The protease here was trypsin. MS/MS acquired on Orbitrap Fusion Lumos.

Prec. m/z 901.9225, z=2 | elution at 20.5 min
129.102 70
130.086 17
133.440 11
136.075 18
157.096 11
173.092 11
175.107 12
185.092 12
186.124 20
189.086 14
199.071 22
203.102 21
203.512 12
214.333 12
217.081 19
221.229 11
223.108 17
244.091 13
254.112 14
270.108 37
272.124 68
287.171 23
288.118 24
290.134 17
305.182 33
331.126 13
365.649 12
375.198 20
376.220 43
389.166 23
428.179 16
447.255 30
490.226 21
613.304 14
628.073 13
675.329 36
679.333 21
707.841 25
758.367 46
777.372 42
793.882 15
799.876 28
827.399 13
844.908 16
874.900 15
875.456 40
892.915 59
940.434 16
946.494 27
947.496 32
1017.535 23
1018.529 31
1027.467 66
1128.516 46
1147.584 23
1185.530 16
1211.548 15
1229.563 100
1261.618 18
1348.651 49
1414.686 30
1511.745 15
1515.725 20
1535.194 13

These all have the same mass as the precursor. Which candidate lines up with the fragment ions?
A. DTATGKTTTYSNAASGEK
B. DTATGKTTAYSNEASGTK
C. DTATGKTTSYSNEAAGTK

C: DTATGKTTSYSNEAAGTK.

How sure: 0.99
Peak identities: 129.102 = y1-H2O, 130.086 = y1-NH3, 136.075 = imm(Y), 173.092 = internal-TA, 175.107 = internal-TT-CO, 185.092 = internal-TT-H2O, 186.124 = internal-GK, 189.086 = a2, 199.071 = b2-H2O, 203.102 = internal-TT, 217.081 = b2, 244.091 = internal-NE, 254.112 = internal-EAA-H2O, 270.108 = b3-H2O, 272.124 = internal-EAA, 287.171 = y3-H2O, 288.118 = b3, 290.134 = internal-TTS, 305.182 = y3, 331.126 = internal-SNE, 376.220 = y4, 389.166 = b4, 428.179 = b5-H2O, 447.255 = y5, 675.329 = b7, 679.333 = y13(2+), 707.841 = y14(2+), 758.367 = y15(2+), 777.372 = y8, 793.882 = y16(2+), 892.915 = parent-H2O(2+), 940.434 = y9, 1027.467 = y10, 1128.516 = y11, 1211.548 = y12-H2O, 1229.563 = y12, 1414.686 = y14, 1515.725 = y15